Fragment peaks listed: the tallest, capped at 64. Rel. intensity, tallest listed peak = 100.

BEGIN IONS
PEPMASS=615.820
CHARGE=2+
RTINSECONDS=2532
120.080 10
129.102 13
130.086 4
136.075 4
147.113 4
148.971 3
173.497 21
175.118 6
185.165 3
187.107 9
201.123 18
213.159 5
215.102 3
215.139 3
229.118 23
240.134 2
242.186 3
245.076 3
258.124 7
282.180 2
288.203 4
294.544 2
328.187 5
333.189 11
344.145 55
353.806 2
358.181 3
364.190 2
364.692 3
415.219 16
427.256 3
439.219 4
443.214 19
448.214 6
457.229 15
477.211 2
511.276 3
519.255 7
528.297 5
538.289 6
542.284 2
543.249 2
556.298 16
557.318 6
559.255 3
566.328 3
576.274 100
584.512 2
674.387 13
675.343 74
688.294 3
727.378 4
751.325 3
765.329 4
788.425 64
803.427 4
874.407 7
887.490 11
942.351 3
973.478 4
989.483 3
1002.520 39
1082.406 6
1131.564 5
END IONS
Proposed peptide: VEDVLVGADSAR, high, 99%
PTMs: none
Formula: C51H87N15O20
Theoretical neutral mass: 1229.6252 Da
Intensity explained: 75%
Backbone bonds with an ion: 10 of 11
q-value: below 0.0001
Taxon: Sus scrofa
Neutral mass: 1229.625 Da
Labelled peaks:
- y1, 175.118
- y3, 333.189
- y4, 448.214
- y5, 519.255
- y6, 576.274
- y7, 675.343
- y8, 788.425
- y9, 887.490
- y10, 1002.520
- y11, 1131.564
- b2, 229.118
- b3, 344.145
- b4, 443.214
- b5, 556.298
- b5-H2O, 538.289
- a2, 201.123
- a4, 415.219
- int. VL-CO, 185.165
- int. DV-CO, 187.107
- int. VL, 213.159
- int. DV, 215.102
- int. ED, 245.076
- int. DVL, 328.187
- int. DVLV, 427.256
- int. EDVL, 457.229

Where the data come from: The analysed material came from Sus scrofa. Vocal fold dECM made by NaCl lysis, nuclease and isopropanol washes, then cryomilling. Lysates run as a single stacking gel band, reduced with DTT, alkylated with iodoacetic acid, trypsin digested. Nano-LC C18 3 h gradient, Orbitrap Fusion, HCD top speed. Experimental condition: material: vocal fold; treatment: decellularized. Proteins were proteolysed with trypsin. Spectra were acquired on Orbitrap Fusion.